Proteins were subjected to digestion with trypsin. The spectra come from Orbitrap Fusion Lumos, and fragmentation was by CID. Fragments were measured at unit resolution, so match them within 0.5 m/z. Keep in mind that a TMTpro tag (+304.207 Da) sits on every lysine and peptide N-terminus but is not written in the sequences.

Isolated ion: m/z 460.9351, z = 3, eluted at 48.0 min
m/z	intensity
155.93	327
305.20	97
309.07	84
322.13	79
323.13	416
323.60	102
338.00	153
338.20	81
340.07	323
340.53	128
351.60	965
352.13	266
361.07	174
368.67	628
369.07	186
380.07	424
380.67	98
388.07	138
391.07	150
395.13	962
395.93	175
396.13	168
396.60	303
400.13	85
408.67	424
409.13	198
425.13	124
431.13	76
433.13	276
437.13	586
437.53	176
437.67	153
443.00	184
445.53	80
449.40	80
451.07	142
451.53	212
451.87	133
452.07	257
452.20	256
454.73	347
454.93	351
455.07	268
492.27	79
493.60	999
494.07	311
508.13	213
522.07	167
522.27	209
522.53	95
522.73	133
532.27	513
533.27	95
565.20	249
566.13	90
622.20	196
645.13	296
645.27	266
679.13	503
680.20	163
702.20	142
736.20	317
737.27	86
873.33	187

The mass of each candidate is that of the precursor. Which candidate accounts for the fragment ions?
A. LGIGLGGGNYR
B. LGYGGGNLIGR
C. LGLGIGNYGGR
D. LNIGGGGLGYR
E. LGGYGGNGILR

Result: D, LNIGGGGLGYR. For the b and y ions, the match counts are 6 for A, 0 for B, 5 for C, 14 for D and 2 for E.

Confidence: confident, 99%
Annotated peaks:
m/z 338.00: y2
m/z 395.13: y3
m/z 508.13: y4
m/z 565.20: y5
m/z 622.20: y6
m/z 679.13: y7
m/z 340.07: y7(2+)
m/z 736.20: y8
m/z 368.67: y8(2+)
m/z 425.13: y9(2+)
m/z 532.27: b2
m/z 645.13: b3
m/z 702.20: b4
m/z 380.07: b5(2+)
m/z 408.67: b6(2+)
m/z 873.33: b7
m/z 437.13: b7(2+)
m/z 493.60: b8(2+)
m/z 522.27: b9(2+)
m/z 454.93: p-18(3+)
m/z 533.27: b2 13C
m/z 566.13: y5 13C
m/z 680.20: y7 13C
m/z 737.27: y8 13C